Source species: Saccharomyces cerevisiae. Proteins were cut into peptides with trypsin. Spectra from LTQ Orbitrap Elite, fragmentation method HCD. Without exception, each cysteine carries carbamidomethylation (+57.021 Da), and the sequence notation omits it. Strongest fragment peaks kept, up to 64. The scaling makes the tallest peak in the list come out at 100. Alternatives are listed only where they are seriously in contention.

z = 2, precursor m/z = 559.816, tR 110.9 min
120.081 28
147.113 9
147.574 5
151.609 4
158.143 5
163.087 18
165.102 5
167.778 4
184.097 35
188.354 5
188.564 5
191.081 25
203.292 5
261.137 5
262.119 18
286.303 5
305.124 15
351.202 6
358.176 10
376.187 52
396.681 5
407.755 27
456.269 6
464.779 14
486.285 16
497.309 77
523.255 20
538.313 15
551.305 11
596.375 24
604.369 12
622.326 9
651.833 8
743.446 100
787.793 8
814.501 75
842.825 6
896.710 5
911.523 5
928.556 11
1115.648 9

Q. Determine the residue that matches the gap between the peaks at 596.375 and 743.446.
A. That is a gap of 147.071, so it matches phenylalanine (F) (residue mass 147.068).

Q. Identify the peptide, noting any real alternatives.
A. FK[Succinyl]FVPPGVK
P(correct): 99%
Competing matches: nothing close

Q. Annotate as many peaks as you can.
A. {"147.113": "y1", "497.309": "y5", "596.375": "y6", "743.446": "y7", "486.285": "y8^2", "376.187": "b2", "523.255": "b3", "622.326": "b4", "358.176": "b2-18", "551.305": "p-17^2", "351.202": "int. VPPG", "120.081": "Imm-F"}

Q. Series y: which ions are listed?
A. y1, y5, y6, y7 and y8.

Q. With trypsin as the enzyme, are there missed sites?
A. Missed sites: 0.

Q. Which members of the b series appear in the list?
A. b2, b3 and b4.

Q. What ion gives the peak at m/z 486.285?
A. The ion y8^2 gives the peak at m/z 486.285; it corresponds to the last 8 residues (KFVPPGVK), charge 2+.